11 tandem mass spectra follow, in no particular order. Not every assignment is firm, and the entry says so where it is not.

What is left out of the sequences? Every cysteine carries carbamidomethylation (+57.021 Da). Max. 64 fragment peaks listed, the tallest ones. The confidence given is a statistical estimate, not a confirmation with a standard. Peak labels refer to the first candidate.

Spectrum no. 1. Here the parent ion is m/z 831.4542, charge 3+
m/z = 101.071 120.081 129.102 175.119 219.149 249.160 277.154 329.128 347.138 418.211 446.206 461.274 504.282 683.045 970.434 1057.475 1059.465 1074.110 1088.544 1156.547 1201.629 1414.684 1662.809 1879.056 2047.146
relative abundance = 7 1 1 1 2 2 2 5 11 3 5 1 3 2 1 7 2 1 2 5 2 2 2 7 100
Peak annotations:
* 101.071 = imm(Q)
* 175.119 = y1
* 329.128 = b3-H2O
* 347.138 = b3
* 418.211 = a4
* 446.206 = b4
* 1879.056 = y18
* 2047.146 = y20
Candidate peptides:
* MSQVPAPVPLMSLR(+14.02)TAPAANLASR - outside chance

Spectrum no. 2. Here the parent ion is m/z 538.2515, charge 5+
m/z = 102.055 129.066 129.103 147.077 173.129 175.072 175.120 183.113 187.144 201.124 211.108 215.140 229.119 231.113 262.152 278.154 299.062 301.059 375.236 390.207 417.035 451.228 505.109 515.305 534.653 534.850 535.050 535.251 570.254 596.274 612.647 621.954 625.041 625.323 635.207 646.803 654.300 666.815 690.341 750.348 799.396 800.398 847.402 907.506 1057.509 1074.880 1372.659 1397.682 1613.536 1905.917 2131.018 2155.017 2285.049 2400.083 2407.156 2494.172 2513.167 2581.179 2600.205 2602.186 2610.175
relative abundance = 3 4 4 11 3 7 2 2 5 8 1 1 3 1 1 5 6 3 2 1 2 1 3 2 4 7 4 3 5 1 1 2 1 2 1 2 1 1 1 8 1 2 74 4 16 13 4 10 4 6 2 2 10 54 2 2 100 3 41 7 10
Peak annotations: none
Candidate peptides: no peptide assigned

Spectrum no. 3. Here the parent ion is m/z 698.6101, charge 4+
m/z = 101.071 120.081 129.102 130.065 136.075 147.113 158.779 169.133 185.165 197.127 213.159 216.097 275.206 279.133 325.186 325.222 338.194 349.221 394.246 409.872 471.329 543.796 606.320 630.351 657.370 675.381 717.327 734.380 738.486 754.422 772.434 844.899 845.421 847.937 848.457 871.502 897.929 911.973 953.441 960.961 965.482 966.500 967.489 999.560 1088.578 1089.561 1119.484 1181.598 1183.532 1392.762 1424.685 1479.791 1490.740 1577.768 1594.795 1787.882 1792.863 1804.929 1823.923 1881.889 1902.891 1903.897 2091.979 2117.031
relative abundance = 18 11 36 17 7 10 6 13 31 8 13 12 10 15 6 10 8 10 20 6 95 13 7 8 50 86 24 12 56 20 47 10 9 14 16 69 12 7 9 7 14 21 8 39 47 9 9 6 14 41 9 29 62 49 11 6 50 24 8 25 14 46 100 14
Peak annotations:
* 101.071 = imm(Q)
* 129.102 = y1-H2O
* 147.113 = y1
* 169.133 = internal-PV-CO
* 197.127 = internal-PV
* 216.097 = internal-QS
* 275.206 = y2
* 325.186 = internal-PVQ
* 325.222 = internal-PVK
* 338.194 = b7 2+
* 394.246 = b4
* 471.329 = y4
* 543.796 = b11 2+
* 606.320 = internal-PPSPVQ
* 657.370 = b7-H2O
* 675.381 = b7
* 734.380 = b15-H2O 2+
* 738.486 = y7
* 754.422 = b8-H2O
* 772.434 = b8
* 844.899 = y15-NH3 2+
* 847.937 = y16-H3PO4 2+
* 871.502 = b9
* 911.973 = y17-H3PO4 2+
* 960.961 = y17 2+
* 999.560 = b10
* 1392.762 = y13-H3PO4
* 1479.791 = y14-H3PO4
* 1490.740 = y13
* 1577.768 = y14
* 1792.863 = y16
* 1902.891 = y17-H2O
* 1903.897 = y17-NH3
* 2117.031 = y19
Candidate peptides:
* KPPAPPSPVQSQSPSTNWS(+79.97)PAVPVKK - uncertain
* KPPAPPSPVQSQSPS(+79.97)TNWSPAVPVKK - outside chance
* KPPAPPSPVQSQSPST(+79.97)NWSPAVPVKK - outside chance
These differ only in where the modification sits.

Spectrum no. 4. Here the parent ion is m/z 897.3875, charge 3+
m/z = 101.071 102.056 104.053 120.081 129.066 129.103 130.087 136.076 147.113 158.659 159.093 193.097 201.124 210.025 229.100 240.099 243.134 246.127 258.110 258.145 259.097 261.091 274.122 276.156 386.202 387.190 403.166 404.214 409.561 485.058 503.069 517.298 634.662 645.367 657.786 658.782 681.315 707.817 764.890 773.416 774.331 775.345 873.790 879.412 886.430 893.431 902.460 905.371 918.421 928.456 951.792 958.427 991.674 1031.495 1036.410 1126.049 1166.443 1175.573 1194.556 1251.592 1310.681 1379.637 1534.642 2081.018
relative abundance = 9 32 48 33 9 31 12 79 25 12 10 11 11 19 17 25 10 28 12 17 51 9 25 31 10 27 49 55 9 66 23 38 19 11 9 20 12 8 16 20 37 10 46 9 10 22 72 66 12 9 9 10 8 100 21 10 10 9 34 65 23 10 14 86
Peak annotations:
* 101.071 = imm(Q)
* 102.056 = imm(E)
* 104.053 = imm(M)
* 129.103 = y1-H2O
* 130.087 = y1-NH3
* 136.076 = imm(Y)
* 147.113 = y1
* 240.099 = internal-EQ-H2O
* 243.134 = internal-LE
* 246.127 = a2
* 258.110 = internal-EQ
* 258.145 = y2-H2O
* 261.091 = internal-EM
* 274.122 = b2
* 276.156 = y2
* 386.202 = y3-H2O
* 387.190 = y3-NH3
* 403.166 = b3
* 404.214 = y3
* 517.298 = y4
* 645.367 = y5
* 681.315 = y11-H2O 2+
* 773.416 = y6
* 774.331 = b6
* 902.460 = y7
* 905.371 = b7
* 1031.495 = y8
* 1194.556 = y9
* 1251.592 = y10
* 1379.637 = y11
Candidate peptides:
* CLELEEMM(+15.99)EEQGYEEQQIQEK selected as M+1 - probable

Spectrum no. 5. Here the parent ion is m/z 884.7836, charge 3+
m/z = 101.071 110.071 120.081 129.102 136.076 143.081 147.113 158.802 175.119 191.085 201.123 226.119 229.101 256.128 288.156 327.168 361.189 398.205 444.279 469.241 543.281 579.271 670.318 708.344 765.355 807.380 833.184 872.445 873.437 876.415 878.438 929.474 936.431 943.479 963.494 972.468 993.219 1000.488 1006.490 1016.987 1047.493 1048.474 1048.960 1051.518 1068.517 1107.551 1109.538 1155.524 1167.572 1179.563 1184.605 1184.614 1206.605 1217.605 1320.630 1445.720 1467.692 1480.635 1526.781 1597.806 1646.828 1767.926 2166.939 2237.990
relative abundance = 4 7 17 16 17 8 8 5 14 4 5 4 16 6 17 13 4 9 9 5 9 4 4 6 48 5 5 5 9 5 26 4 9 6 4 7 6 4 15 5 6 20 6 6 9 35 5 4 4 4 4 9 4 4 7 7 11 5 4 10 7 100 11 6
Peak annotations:
* 101.071 = a1
* 120.081 = imm(F)
* 175.119 = y1
* 361.189 = internal-VFN
* 543.281 = b9 2+
* 708.344 = y6
* 765.355 = y7
* 878.438 = y8
* 963.494 = b17-H2O 2+
* 972.468 = b8
* 1006.490 = y9
* 1068.517 = b9-NH3
* 1107.551 = y10
* 1167.572 = b10-NH3
* 1184.614 = b10
* 1206.605 = y11
* 1445.720 = b12
* 1526.781 = b13-H2O
Candidate peptides:
* QQKEEDTILVFNVTQLGTEATMR selected as M+1 - probable

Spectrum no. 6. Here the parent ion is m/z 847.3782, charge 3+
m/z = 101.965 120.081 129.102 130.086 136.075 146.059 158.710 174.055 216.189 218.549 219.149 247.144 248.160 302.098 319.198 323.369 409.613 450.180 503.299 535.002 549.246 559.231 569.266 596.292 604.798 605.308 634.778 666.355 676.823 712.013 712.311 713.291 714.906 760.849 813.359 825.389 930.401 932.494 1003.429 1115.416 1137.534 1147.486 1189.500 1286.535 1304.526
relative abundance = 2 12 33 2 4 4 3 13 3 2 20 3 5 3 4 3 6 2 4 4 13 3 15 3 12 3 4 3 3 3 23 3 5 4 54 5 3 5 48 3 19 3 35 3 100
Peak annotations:
* 120.081 = imm(F)
* 129.102 = y1-H2O
* 130.086 = y1-NH3
* 136.075 = imm(Y)
* 219.149 = a2
* 247.144 = b2
* 248.160 = y2
* 302.098 = internal-DGE
* 319.198 = y3
* 503.299 = b4
* 549.246 = y5
* 569.266 = b10 2+
* 666.355 = b5
* 712.311 = y6
* 760.849 = b14-NH3 2+
* 813.359 = y7
* 1003.429 = y8
* 1137.534 = b10
* 1147.486 = y20 2+
* 1189.500 = y10
* 1286.535 = y11-H2O
* 1304.526 = y11
Candidate peptides:
* VFKQYANDNGVDGEW(+3.99)TYDDATK - probable

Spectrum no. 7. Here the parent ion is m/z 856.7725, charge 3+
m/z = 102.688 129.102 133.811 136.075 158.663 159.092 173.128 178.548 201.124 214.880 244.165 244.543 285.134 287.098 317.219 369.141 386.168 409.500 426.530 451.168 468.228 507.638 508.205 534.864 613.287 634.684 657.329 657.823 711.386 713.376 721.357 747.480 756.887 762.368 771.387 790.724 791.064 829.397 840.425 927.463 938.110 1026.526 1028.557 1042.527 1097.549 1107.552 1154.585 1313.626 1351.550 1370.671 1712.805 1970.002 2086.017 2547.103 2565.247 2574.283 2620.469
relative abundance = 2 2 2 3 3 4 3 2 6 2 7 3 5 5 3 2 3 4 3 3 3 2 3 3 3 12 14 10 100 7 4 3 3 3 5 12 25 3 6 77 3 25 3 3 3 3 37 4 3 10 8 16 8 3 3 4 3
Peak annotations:
* 129.102 = y1-H2O
* 159.092 = imm(W)
* 173.128 = a2
* 201.124 = b2
* 244.165 = y2
* 287.098 = internal-NGD
* 386.168 = internal-VNGD
* 468.228 = internal-PPCL
* 657.329 = b12 2+
* 711.386 = y6
* 762.368 = b15-NH3 2+
* 840.425 = y7
* 927.463 = y8
* 1026.526 = y9
* 1097.549 = y10
* 1154.585 = y11
* 1313.626 = b12
Candidate peptides:
* VTGWKEQVVNGDVGAVSEPPCLPK selected as M+2 - probable

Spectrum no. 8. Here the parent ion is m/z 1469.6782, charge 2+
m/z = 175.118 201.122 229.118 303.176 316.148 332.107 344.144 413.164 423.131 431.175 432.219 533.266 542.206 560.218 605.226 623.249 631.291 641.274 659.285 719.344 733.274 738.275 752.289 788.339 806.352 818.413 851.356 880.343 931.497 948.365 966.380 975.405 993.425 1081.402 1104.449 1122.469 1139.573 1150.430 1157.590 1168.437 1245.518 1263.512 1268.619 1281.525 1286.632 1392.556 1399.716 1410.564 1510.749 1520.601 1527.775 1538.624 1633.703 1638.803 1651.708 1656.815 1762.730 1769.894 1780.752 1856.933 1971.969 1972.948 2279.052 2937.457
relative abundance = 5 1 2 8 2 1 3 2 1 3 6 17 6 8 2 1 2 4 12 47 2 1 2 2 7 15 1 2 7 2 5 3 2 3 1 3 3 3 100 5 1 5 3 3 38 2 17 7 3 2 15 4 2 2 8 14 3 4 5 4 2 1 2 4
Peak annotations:
* 175.118 = y1
* 201.122 = a2
* 229.118 = b2
* 303.176 = y2
* 316.148 = a3
* 332.107 = internal-DSE
* 344.144 = b3
* 413.164 = b4-H2O
* 423.131 = internal-FCD
* 431.175 = b4
* 432.219 = y3
* 533.266 = y4
* 542.206 = b5-H2O
* 560.218 = b5
* 631.291 = a6
* 641.274 = b6-H2O
* 659.285 = b6
* 719.344 = y5
* 788.339 = b7-H2O
* 806.352 = b7
* 818.413 = y6
* 931.497 = y7
* 948.365 = b8-H2O
* 966.380 = b8
* 1081.402 = b9
* 1139.573 = y9-H2O
* 1150.430 = b10-H2O
* 1157.590 = y9
* 1168.437 = b10
* 1263.512 = b11-H2O
* 1268.619 = y10-H2O
* 1281.525 = b11
* 1286.632 = y10
* 1392.556 = b12-H2O
* 1399.716 = y11
* 1410.564 = b12
* 1510.749 = y12-NH3
* 1527.775 = y12
* 1538.624 = b13
* 1633.703 = b14-H2O
* 1638.803 = y13-H2O
* 1651.708 = b14
* 1656.815 = y13
* 1762.730 = b15-H2O
* 1769.894 = y14
* 1780.752 = b15
* 1856.933 = y15
* 1971.969 = y16
* 2279.052 = y18
Candidate peptides:
* DLDSEVFCDSLEQLEPELVWTEQR selected as M+1 - secure

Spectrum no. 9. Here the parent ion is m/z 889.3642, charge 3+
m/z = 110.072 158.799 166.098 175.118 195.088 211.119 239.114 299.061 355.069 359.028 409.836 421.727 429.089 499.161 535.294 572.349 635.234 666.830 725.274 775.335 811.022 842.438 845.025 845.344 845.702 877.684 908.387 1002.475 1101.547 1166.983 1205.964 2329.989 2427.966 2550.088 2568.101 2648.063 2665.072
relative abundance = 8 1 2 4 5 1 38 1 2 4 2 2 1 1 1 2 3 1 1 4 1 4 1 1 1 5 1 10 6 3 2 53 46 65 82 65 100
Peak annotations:
* 110.072 = imm(H)
* 175.118 = y1
* 211.119 = a2
* 239.114 = b2
* 421.727 = y8 2+
* 842.438 = y8
* 1002.475 = y9
* 1101.547 = y10
* 1205.964 = y22-NH3 2+
* 2329.989 = y22-H3PO4
* 2427.966 = y22
Candidate peptides:
* HTPNTSDNEGS(+79.97)DTEVCGPNSPSKR - uncertain
* HTPNTSDNEGSDT(+79.97)EVCGPNSPSKR - outside chance
* HTPNTS(+79.97)DNEGSDTEVCGPNSPSKR - outside chance
* HTPNT(+79.97)SDNEGSDTEVCGPNSPSKR - outside chance
These differ only in where the modification sits.

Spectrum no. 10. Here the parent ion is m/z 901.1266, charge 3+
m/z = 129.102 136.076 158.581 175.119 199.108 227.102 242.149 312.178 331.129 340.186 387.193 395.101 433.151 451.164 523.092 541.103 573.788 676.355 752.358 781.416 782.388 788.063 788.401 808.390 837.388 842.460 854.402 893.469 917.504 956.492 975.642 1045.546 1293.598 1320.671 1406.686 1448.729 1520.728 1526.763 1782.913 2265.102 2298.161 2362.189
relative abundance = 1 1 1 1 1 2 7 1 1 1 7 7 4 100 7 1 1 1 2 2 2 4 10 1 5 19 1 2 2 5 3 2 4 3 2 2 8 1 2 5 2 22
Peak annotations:
* 129.102 = y1-H2O
* 199.108 = a2
* 227.102 = b2
* 340.186 = b3
* 788.063 = y20 3+
* 788.401 = y20 3+ isotope
* 808.390 = b13-NH3 2+
* 842.460 = y8
* 956.492 = y9
* 2265.102 = y19
* 2362.189 = y20
Candidate peptides:
* EPLPPIQQHIW(+31.99)NM(+15.99)LNPPAEVTTK - outside chance

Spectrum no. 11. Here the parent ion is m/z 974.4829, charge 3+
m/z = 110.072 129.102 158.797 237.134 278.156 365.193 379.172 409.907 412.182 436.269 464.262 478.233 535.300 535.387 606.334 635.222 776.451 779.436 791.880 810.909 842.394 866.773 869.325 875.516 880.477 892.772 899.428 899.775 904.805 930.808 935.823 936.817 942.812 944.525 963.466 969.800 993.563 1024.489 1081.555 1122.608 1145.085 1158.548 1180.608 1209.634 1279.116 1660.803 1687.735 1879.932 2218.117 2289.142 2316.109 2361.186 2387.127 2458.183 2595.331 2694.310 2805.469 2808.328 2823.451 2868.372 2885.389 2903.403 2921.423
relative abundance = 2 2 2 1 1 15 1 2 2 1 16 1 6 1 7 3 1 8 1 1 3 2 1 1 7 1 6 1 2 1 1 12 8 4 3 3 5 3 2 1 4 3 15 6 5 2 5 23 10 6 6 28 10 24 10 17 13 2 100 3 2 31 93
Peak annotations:
* 110.072 = imm(H)
* 129.102 = y1-H2O
* 278.156 = y2
* 365.193 = b3
* 436.269 = a4
* 464.262 = b4
* 478.233 = y4
* 535.300 = b5
* 606.334 = b6
* 776.451 = b8
* 791.880 = y14 2+
* 875.516 = b9
* 880.477 = b18-H3PO4 2+
* 944.525 = b10-H3PO4
* 1024.489 = b10-H2O
* 1145.085 = y22-H3PO4 2+
* 1158.548 = y21 2+
* 1180.608 = y23-H3PO4 2+
* 1279.116 = y24 2+
* 1879.932 = y17
* 2218.117 = y21-H3PO4
* 2289.142 = y22-H3PO4
* 2316.109 = y21
* 2387.127 = y22
* 2458.183 = y23
* 2694.310 = y25
* 2808.328 = y26
* 2921.423 = precursor
Candidate peptides:
* LNHVAAGLVS(+79.97)PSLKSDTSSKEIEEAMK - probable

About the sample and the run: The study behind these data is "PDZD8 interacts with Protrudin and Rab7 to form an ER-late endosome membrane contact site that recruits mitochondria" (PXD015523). organism=Homo sapiens. Digestion was done with trypsin. Spectra from Q Exactive Plus. These are deconvoluted peaks, so an ion of higher charge, the precursor included, can appear at its 1+ m/z.